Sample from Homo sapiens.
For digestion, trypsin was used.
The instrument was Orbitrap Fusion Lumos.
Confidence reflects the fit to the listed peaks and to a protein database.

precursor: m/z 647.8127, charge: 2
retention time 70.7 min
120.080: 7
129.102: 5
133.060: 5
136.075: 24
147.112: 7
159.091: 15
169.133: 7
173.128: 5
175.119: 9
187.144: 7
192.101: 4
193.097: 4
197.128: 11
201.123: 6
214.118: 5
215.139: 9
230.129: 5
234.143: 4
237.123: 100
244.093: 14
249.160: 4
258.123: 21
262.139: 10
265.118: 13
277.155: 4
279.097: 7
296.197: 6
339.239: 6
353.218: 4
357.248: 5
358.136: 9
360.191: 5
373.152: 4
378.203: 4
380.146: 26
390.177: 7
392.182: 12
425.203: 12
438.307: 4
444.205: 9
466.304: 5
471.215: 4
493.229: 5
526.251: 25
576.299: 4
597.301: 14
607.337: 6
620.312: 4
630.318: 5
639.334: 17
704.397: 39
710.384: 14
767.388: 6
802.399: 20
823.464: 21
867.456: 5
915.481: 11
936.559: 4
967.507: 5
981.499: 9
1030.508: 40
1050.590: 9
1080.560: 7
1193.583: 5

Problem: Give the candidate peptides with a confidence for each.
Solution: TYDLYITYDK [very strong, 99%]

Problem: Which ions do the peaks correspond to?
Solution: a2 = 237.123; y8 = 1030.508; b3 = 380.146; y4 = 526.251; immonium Y = 136.075; y6 = 802.399; y5 = 639.334; b2 = 265.118; y3 = 425.203; YDL internal = 392.182; y7 = 915.481; IT-H2O internal = 197.128; y2 = 262.139; IT internal = 215.139; y1 = 147.112; IT-CO internal = 187.144; YD internal = 279.097; y9 = 1193.583; YIT-H2O internal = 360.191; y1-H2O = 129.102; b4 = 493.229; LY internal = 277.155; YIT internal = 378.203; LY-CO internal = 249.160

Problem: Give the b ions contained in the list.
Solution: b2, b3 and b4.

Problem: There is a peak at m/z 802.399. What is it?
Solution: m/z 802.399 is labelled y6, which refers to the last 6 residues (YITYDK), charge 1+.